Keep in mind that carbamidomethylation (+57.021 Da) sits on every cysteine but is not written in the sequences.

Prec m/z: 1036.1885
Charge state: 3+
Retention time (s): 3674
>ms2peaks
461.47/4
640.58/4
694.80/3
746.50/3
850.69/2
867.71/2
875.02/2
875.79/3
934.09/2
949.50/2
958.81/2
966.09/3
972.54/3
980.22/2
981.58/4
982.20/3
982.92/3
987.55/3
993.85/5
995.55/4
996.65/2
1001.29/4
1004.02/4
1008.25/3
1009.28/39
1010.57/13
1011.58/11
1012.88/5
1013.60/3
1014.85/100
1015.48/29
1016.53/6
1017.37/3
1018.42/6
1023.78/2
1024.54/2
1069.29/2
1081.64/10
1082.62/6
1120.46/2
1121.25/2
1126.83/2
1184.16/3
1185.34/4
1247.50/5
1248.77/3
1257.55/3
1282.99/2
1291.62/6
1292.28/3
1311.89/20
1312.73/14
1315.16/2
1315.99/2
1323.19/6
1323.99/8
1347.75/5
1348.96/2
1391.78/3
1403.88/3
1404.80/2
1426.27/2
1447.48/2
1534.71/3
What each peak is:
  461.47 y4
  1247.50 y10
  1403.88 y12
  1534.71 y13
  1185.34 y21++
  640.58 b6
  1010.57 b10
  1081.64 b11
  1184.16 b22++
  1323.19 b24++
  1082.62 b11 isotope
  1404.80 y12 isotope
Likeliest peptide: RVIISAPSADAPM[Oxidation]FVMGVNHEKYDNSLK isolated at M+1 [very likely]
Intensity explained: 15%

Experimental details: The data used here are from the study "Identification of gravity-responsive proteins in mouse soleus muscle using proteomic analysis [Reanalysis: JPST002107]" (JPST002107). The sample originates from Mus musculus. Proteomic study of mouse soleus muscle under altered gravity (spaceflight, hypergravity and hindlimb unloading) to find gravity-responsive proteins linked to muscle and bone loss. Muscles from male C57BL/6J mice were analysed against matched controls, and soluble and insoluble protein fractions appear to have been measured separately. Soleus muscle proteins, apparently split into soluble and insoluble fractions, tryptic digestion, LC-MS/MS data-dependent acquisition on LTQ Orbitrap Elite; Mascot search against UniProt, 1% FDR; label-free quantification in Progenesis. The peptides result from digestion with trypsin. Measured on LTQ Orbitrap Elite (CID). Low-resolution MS/MS; allow 0.5 m/z on fragment masses.